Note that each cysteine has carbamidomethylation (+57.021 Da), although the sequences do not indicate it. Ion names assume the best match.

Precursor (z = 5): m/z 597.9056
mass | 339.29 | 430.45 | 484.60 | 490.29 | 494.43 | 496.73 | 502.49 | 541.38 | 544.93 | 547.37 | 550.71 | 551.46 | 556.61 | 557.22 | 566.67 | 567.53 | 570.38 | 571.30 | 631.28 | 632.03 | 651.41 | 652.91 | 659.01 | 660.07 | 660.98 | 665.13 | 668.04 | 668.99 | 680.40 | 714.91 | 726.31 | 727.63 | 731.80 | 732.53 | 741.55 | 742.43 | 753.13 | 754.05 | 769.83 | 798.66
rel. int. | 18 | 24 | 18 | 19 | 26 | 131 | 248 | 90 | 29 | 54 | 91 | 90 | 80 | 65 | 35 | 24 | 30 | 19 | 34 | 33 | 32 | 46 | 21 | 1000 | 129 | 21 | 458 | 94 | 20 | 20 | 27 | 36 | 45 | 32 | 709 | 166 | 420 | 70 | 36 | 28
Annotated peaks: 430.45: y4, 680.40: y6, 660.07: y12++, 753.13: y13++, 502.49: y13+++, 668.04: b11++, 741.55: b12++
Proposed peptides:
#1 KHYLM[Oxidation]WGLSSDFWGEKPNLSYIIGK (0.90)
Formula: C141H205N33O37S | Error: +0.7 ppm | Share of listed intensity explained: 63% | Source protein: Complement C3 (C3, P01024) | Protein positions: 1600-1624

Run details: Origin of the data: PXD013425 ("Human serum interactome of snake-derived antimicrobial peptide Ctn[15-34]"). This sample is of Homo sapiens origin. Digest: trypsin. Run on LTQ Orbitrap Velos, fragmented with CID. Fragment tolerance: 0.5 m/z.